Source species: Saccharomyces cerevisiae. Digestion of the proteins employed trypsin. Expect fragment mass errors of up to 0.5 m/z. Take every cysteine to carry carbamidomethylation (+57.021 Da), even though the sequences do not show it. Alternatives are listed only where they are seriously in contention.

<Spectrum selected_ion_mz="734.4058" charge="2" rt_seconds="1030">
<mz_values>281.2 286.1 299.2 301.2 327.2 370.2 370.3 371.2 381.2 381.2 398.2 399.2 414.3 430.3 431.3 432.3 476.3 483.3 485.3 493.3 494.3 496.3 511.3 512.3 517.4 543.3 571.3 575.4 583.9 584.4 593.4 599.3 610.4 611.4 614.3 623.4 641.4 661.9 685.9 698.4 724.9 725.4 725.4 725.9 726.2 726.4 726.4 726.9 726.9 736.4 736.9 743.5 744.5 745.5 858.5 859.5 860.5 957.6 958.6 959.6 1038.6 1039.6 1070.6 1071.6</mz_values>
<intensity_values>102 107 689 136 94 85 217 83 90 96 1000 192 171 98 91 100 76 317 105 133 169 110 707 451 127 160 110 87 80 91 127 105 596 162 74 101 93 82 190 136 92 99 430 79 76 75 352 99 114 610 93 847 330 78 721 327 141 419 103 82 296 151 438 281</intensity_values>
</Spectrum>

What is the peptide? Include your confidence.
PSNVLVDPETGVLK
Confidence in the match: secure, 99%

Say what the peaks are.
y5+	517.4
y7+	743.5
y8+	858.5
y9+	957.6
y10+	1070.6
y13++	685.9
b3+	299.2
b4+	398.2
b5+	511.3
b6+	610.4
b7+	725.4
b3-H2O+	281.2
b4-NH3+	381.2
b5-H2O+	493.3
b5-NH3+	494.3
b6-NH3+	593.4
a4+	370.3
a5+	483.3
b6+ 13C	611.4
y7+ 13C	744.5
y8+ 13C	859.5
y9+ 13C	958.6
y10+ 13C	1071.6

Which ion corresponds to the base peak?
mz=398.2; ion=b4+; description=the first 4 residues (PSNV), charge 1+